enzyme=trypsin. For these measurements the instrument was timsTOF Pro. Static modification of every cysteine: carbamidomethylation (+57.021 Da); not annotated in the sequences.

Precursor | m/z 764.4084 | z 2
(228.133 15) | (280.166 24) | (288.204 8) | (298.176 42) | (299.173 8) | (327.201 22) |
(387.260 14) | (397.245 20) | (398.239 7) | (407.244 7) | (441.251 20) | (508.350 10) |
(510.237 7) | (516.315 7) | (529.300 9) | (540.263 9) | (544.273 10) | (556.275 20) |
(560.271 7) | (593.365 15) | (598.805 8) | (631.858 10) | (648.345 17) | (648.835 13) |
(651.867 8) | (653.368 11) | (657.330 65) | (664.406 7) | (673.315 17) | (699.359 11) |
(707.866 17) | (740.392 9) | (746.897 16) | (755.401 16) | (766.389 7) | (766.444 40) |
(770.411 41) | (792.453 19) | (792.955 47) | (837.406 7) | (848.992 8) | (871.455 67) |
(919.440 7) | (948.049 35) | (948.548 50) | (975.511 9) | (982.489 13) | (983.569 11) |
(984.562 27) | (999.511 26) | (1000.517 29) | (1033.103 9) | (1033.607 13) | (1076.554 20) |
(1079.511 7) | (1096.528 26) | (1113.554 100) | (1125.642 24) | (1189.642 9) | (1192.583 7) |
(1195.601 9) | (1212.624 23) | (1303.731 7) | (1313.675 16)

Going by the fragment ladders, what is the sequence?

In neutral form, the 2+ precursor at m/z 764.4084 has a mass of 1526.802 Da.

Start at 19.018 (water plus a proton) and follow the y series from the C-terminus:
y ion 441.251: +422.233 = residues not identified by this step
y ion 556.275: +115.024 = D
y ion 657.330: +101.055 = T
y ion 770.411: +113.081 = L/I
y ion 871.455: +101.044 = T
y ion 999.511: +128.056 = Q
y ion 1113.554: +114.043 = N
y ion 1212.624: +99.070 = V
y ion 1313.675: +101.051 = T
Subtract the last y ion from the whole peptide (MH+): 214.13 = a gap that fits L/I + T (order open)

Combined: [214.13 Da]TVNQTLTD[422.233 Da]. These steps give only the mass of each gap. L is written for L/I.

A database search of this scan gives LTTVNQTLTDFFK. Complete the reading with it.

LT weighs 214.132, for the gap of 214.13.
FFK weighs 422.232, for the gap of 422.233.
The whole peptide comes to 1526.798 Da, against 1526.802 measured.

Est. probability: 0.99
Fragment ions:
ion	m/z
b3-H2O	298.176
b4-H2O	397.245
y3	441.251
b5	529.300
y4	556.275
y11-H2O^2+	648.345
y11-NH3^2+	648.835
y5	657.330
y12-NH3^2+	699.359
y12^2+	707.866
b7-H2O	740.392
precursor-H2O^2+	755.401
y6	770.411
y7	871.455
y8-NH3	982.489
y8	999.511
y8 M+1	1000.517
y9-NH3	1096.528
y9	1113.554
y10-NH3	1195.601
y10	1212.624
y11	1313.675